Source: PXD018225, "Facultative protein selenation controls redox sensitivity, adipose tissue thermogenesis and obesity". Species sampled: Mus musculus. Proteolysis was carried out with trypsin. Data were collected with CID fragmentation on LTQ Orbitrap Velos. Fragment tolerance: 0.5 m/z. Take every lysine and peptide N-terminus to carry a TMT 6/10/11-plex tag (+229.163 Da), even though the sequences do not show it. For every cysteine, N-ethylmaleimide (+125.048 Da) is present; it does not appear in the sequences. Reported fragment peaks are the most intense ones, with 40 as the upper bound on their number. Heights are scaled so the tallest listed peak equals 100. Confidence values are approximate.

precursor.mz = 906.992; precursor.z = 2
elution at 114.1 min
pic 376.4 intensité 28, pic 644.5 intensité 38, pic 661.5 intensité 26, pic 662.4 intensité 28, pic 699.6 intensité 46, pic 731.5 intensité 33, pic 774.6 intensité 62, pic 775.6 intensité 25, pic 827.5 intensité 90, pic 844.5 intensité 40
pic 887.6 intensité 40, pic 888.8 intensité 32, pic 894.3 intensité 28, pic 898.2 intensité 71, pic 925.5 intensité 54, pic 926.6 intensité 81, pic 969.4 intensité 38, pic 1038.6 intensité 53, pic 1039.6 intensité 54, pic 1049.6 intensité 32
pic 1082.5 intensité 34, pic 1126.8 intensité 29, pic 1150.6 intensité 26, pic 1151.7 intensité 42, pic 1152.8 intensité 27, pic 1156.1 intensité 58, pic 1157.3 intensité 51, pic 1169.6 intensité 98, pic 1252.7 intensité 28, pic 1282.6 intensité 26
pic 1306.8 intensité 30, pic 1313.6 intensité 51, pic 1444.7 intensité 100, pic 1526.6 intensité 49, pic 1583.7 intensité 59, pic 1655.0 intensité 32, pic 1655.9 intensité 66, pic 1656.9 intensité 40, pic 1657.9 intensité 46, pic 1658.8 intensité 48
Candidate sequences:
  GPFLSLAACVMPPR: 99%
Chemical formula: C80[13C]4H134N19[15N]O20S2; Calculated monoisotopic mass: 1811.9629 Da; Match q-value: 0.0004; Protein's organism: Mus musculus; Neutral mass: 1811.969 Da; Residues the ladder does not order: P2-F3, C9-V10, P12-R14
Ions assigned:
pic 376.4 intensité 28 = ?, pic 644.5 intensité 38 = b4, pic 661.5 intensité 26 = ?, pic 662.4 intensité 28 = ?, pic 699.6 intensité 46 = ?, pic 731.5 intensité 33 = b5, pic 774.6 intensité 62 = ?, pic 775.6 intensité 25 = ?, pic 827.5 intensité 90 = y6, pic 844.5 intensité 40 = b6
pic 887.6 intensité 40 = ?, pic 888.8 intensité 32 = ?, pic 894.3 intensité 28 = ?, pic 898.2 intensité 71 = ?, pic 925.5 intensité 54 = ?, pic 926.6 intensité 81 = ?, pic 969.4 intensité 38 = y8, pic 1038.6 intensité 53 = ?, pic 1039.6 intensité 54 = ?, pic 1049.6 intensité 32 = ?
pic 1082.5 intensité 34 = y9, pic 1126.8 intensité 29 = ?, pic 1150.6 intensité 26 = ?, pic 1151.7 intensité 42 = ?, pic 1152.8 intensité 27 = ?, pic 1156.1 intensité 58 = ?, pic 1157.3 intensité 51 = ?, pic 1169.6 intensité 98 = y10, pic 1252.7 intensité 28 = ?, pic 1282.6 intensité 26 = y11
pic 1306.8 intensité 30 = ?, pic 1313.6 intensité 51 = b10, pic 1444.7 intensité 100 = b11, pic 1526.6 intensité 49 = y13, pic 1583.7 intensité 59 = ?, pic 1655.0 intensité 32 = ?, pic 1655.9 intensité 66 = ?, pic 1656.9 intensité 40 = ?, pic 1657.9 intensité 46 = ?, pic 1658.8 intensité 48 = ?